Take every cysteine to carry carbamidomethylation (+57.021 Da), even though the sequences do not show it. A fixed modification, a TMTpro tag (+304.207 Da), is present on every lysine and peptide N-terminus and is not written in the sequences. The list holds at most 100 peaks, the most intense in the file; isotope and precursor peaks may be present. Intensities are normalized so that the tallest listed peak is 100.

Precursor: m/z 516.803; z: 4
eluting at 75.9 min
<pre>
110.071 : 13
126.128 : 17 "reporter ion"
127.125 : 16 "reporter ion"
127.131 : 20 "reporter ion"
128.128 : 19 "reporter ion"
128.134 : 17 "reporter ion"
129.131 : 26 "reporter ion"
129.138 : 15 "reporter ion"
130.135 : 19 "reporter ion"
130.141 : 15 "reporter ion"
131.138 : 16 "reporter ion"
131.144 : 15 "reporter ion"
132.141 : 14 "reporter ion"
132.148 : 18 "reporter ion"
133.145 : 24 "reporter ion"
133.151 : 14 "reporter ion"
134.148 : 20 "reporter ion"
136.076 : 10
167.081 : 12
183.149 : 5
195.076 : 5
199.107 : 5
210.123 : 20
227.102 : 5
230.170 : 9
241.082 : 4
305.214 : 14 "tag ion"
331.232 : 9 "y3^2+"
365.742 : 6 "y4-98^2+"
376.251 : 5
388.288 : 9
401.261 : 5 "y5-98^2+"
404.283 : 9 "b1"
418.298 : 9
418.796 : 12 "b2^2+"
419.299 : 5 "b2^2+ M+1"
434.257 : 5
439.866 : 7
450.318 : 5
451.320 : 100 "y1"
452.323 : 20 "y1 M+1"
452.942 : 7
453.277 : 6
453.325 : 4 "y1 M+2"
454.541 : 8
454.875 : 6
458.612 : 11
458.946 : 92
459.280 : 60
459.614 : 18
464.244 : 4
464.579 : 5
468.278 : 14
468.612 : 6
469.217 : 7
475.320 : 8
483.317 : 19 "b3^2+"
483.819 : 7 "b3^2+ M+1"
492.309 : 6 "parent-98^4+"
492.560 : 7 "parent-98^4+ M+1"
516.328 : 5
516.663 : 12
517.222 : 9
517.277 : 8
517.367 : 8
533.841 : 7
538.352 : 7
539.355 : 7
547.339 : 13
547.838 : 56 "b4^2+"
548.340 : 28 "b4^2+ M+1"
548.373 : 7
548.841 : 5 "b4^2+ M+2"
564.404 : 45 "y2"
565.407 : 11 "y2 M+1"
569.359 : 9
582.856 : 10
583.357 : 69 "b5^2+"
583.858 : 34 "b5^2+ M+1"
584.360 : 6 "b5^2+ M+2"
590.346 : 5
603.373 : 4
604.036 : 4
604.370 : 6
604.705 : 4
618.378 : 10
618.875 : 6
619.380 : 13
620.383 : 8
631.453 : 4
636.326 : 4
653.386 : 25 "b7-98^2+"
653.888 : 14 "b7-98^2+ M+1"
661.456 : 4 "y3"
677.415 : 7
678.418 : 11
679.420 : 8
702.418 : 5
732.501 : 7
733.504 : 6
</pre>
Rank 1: VKEEAAS(+79.97)PLK (confident)
Modifications: phosphorylation on S7 | Share of listed intensity explained: 58% | Bond coverage: 8 of 9 | From protein: Arginine-glutamic acid dipeptide repeats protein (Rere, Q80TZ9) | Position in protein: 636-645 | Organism: Mus musculus | Neutral mass: 2063.183 Da | Order not shown by the fragments: A6-S7

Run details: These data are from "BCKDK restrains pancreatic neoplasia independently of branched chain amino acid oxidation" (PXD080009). organism=Mus musculus. Recorded for this sample: material: pancreas tissue; extract: phosphopeptide enrichment (Fe-NTA). The enzyme used for digestion was trypsin. Instrument used: Orbitrap Fusion Lumos. Fragmentation used: HCD.